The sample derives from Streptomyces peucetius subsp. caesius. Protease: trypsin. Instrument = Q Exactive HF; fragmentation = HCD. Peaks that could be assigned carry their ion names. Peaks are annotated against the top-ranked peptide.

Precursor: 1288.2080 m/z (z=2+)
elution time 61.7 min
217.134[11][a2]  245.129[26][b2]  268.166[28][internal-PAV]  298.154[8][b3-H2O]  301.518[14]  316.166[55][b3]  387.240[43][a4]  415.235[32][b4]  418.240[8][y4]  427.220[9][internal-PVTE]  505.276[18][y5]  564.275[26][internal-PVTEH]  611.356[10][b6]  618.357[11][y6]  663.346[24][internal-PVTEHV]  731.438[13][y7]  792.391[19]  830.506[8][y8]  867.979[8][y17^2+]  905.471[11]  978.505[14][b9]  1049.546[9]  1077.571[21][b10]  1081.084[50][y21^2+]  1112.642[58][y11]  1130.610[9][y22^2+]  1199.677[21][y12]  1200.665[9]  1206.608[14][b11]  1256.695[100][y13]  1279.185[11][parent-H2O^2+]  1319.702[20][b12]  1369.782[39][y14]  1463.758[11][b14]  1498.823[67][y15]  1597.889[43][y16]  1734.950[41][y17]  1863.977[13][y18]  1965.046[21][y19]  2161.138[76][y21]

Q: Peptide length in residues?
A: 25 residues.

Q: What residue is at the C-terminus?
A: R = arginine.

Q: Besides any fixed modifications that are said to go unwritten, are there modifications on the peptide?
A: No, nothing to report.

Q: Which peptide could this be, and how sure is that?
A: FPAVPVTEHVEIGSPGQVLLSAATR 99%

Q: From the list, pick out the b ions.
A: b2, b3, b4, b6, b9, b10, b11, b12 and b14.

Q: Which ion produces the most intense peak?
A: That peak, m/z 1256.695, is y13: the last 13 residues (GSPGQVLLSAATR), charge 1+.